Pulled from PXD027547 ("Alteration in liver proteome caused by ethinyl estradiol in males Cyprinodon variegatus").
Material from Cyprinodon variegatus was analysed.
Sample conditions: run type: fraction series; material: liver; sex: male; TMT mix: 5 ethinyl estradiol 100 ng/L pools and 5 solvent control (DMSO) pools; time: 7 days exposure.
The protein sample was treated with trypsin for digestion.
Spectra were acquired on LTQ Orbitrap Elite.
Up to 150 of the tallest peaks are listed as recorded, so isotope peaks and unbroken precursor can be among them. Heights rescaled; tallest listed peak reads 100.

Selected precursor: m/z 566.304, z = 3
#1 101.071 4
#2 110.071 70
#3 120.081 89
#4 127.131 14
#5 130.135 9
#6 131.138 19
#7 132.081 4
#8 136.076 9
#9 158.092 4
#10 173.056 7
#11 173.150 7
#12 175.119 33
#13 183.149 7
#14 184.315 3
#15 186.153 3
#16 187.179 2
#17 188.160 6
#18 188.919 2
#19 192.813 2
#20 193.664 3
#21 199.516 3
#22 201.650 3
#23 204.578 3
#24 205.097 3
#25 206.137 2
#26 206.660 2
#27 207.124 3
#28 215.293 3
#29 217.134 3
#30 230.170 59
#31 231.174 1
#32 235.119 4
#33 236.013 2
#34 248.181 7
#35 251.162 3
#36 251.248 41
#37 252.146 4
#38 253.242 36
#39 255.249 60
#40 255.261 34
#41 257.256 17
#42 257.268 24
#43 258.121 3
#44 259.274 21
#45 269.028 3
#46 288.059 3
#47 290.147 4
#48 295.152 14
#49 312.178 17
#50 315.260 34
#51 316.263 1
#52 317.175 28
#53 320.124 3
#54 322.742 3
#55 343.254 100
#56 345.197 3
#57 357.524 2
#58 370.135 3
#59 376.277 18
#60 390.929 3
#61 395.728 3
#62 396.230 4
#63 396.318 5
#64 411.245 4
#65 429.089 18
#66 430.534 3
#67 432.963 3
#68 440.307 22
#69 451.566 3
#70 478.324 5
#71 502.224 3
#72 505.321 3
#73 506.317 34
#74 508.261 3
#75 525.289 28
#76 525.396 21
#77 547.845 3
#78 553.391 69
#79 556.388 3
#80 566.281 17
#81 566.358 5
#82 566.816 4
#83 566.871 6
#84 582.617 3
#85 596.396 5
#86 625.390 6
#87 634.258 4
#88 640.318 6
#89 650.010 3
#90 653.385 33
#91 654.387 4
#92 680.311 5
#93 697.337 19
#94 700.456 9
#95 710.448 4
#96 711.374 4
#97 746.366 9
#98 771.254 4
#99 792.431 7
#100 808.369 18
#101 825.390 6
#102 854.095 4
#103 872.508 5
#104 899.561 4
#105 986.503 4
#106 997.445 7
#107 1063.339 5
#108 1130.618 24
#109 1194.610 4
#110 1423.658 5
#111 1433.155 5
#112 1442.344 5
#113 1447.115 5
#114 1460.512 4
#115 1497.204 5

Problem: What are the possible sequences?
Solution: (+229.16)-LPLFGDQGDNVHR
P(correct): 0.99

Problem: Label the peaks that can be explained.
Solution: 101.071 = imm. Q, 110.071 = imm. H, 120.081 = imm. F, 127.131 = reporter, 130.135 = reporter, 131.138 = reporter, 158.092 = y1-17, 173.056 = GD internal, 175.119 = y1, 205.097 = FG internal, 230.170 = tag ion, 231.174 = tag ion 13C, 295.152 = y2-17, 312.178 = y2, 315.260 = a1, 316.263 = a1 13C, 320.124 = FGD internal, 343.254 = b1, 411.245 = y3, 440.307 = b2, 508.261 = y4-17, 525.289 = y4, 525.396 = a3, 553.391 = b3, 640.318 = y5, 680.311 = y6-17, 697.337 = y6, 700.456 = b4, 808.369 = y7-17, 825.390 = y7, 872.508 = b6, 997.445 = y9

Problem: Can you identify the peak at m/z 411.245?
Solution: The peak at m/z 411.245 is y3: the last 3 residues (VHR), charge 1+.

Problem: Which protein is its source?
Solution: UDP-glucuronosyltransferase (A0A3Q2DCU6), residues 390 to 402 (shared; other genes: 2).

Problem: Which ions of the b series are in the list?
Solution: b1, b2, b3, b4 and b6.

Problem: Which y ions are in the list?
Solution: y1, y2, y3, y4, y5, y6, y7 and y9.